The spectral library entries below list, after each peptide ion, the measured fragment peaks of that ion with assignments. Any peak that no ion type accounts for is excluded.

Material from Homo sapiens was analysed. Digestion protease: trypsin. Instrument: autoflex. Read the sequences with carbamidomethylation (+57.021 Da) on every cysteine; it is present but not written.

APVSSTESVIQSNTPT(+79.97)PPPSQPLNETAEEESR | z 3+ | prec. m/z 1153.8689
- 391.19[8%] = y3
- 507.26[11%] = internal PPPSQ
- 520.23[13%] = y4
- 543.28[5%] = b6
- 637.79[48%] = y11²⁺
- 649.28[19%] = y5
- 672.32[8%] = b7
- 720.31[16%] = y6
- 759.35[16%] = b8
- 793.87[8%] = y14²⁺
- 821.36[20%] = y7
- 840.41[31%] = b9-H2O
- 842.39[15%] = y15²⁺
- 858.42[37%] = b9
- 881.92[8%] = y16-H2O²⁺
- 882.41[10%] = y16-NH3²⁺
- 890.92[100%] = y16²⁺
- 950.41[11%] = y8
- 953.49[6%] = b10-H2O
- 971.50[40%] = b10
- 980.96[15%] = y18-H3PO4²⁺
- 1029.95[67%] = y18²⁺
- 1064.45[20%] = y9
- 1080.48[13%] = y19²⁺
- 1099.56[24%] = b11
- 1121.20[43%] = prec-H3PO4³⁺
- 1137.50[7%] = y20²⁺
- 1147.86[16%] = prec-H2O³⁺
- 1148.19[37%] = prec-NH3³⁺
- 1181.02[9%] = y21²⁺
- 1181.51[20%] = y21²⁺ iso1
- 1245.04[16%] = y22²⁺
- 1252.59[6%] = y23-H3PO4²⁺
- 1274.58[37%] = y11
- 1300.63[10%] = b13
- 1301.58[10%] = y23²⁺
- 1383.67[5%] = b14-H2O
- 1401.69[28%] = b14
- 1581.79[12%] = b16-H3PO4
ID confidence: 99%

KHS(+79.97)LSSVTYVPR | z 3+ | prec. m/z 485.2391
- 335.18[6%] = b3-H3PO4
- 354.21[4%] = y3-NH3
- 360.66[5%] = b6²⁺
- 371.24[12%] = y3
- 433.16[3%] = b3
- 451.71[5%] = b8-H2O²⁺
- 534.30[54%] = y4
- 546.24[4%] = b4
- 591.32[4%] = b11-H3PO4²⁺
- 617.34[7%] = y5-H2O
- 635.35[100%] = y5
- 702.30[17%] = b6-H2O
- 716.40[4%] = y6-H2O
- 720.31[8%] = b6
- 721.39[5%] = b7-H3PO4
- 734.42[8%] = y6
- 801.36[6%] = b7-H2O
- 819.38[15%] = b7
- 821.45[7%] = y7
- 902.41[7%] = b8-H2O
- 908.47[4%] = y8
- 1065.48[3%] = b9-H2O
ID confidence: 99%

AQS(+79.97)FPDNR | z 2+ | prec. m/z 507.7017
- 200.11[11%] = b2
- 269.12[7%] = b3-H3PO4
- 289.16[40%] = y2
- 359.17[6%] = y6-H3PO4²⁺
- 399.15[6%] = y6-H2O²⁺
- 404.18[5%] = y3
- 423.20[6%] = y7-H3PO4²⁺
- 463.18[8%] = y7-H2O²⁺
- 472.18[7%] = y7²⁺
- 484.21[11%] = y4-NH3
- 501.24[80%] = y4
- 648.31[49%] = y5
- 717.33[100%] = y6-H3PO4
- 815.31[45%] = y6
- 845.39[18%] = y7-H3PO4
ID confidence: 99%